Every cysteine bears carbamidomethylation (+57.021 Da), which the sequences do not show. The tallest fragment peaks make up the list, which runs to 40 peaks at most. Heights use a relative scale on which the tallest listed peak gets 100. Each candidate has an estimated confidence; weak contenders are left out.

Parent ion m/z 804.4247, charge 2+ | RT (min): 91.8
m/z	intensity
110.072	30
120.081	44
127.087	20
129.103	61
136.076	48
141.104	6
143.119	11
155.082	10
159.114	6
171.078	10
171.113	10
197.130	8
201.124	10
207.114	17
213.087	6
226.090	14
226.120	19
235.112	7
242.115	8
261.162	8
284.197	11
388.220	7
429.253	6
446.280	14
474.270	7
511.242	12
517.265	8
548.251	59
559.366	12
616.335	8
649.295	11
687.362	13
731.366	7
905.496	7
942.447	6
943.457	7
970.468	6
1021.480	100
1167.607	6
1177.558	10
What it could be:
1) GILFGVPGAFTPGCSK, highly likely, 90%
PTMs: only the fixed ones | Formula: C74H114N18O20S | Theoretical neutral mass: 1606.8177 Da | Mass error: +10.6 ppm | Matched intensity: 52% | Bonds covered: 6 of 15 | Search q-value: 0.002 | From protein: Peroxiredoxin-5 (PRDX5, A0A6J0UH51) | Stretches of unproven order: G1-I2, G5-V6, P7-F10, P12-K16
Labelled peaks: y10 (1021.480), y1-H2O (129.103), y5 (548.251), F immonium (120.081), int(PGA) (226.120), y10++ (511.242), b3 (284.197), y6 (649.295), a2 (143.119), y12 (1177.558), b2 (171.113)

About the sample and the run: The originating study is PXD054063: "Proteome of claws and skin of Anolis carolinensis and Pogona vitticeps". Species listed for the study: Anolis carolinensis and Pogona vitticeps. The sample: material: back skin. Peptides were generated by digestion with trypsin. Instrument and fragmentation method: Orbitrap Exploris 480, HCD.